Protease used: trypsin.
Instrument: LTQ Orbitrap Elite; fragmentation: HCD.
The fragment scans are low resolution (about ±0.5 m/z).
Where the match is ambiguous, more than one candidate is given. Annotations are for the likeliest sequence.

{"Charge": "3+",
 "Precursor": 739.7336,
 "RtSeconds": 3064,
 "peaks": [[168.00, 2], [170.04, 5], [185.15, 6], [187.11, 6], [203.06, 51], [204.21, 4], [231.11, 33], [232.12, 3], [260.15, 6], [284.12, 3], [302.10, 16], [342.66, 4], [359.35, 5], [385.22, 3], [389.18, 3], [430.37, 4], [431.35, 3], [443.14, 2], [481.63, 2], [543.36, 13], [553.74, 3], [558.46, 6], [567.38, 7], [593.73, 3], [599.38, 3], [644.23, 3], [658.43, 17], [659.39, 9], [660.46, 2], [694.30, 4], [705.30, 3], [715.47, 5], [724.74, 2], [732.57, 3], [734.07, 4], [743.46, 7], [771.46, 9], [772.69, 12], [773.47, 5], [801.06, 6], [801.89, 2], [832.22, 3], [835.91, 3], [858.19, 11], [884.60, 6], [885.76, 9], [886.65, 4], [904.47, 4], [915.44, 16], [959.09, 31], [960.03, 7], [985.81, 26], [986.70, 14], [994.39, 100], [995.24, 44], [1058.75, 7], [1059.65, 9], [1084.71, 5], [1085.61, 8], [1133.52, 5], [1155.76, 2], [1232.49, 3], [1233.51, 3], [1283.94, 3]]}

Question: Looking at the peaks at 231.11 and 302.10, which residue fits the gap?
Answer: Peak-to-peak difference 70.99; matches alanine (A), residue mass 71.04.

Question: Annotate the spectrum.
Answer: 260.15 is y2 +LK | 359.35 is y3 +V | 430.37 is y4 +A | 543.36 is y5 +L | 658.43 is y6 +D | 771.46 is y7 +L | 884.60 is y8 +I | 1084.71 is y10 +VT | 1155.76 is y11 +A | 1283.94 is y12 +K | 743.46 is y14^2 +SD | 801.06 is y15^2 +D | 915.44 is y17^2 +DL | 994.39 is y19^2 +AS | 1058.75 is y20^2 +E | 231.11 is b2 +TE | 302.10 is b3 +A | 389.18 is b4 +S | 1133.52 is b11 | 567.38 is b11^2 | 1232.49 is b12 +V | 284.12 is b3-18 | 203.06 is a2 | 885.76 is b17-18^2 or b17-17^2 | 985.81 is y9 or y19-17^2 | 659.39 is y6 13C

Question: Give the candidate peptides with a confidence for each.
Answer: TEASDLDSDKAVTILDLAVLK, 99%

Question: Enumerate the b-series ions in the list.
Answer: b2, b3, b4, b11 and b12.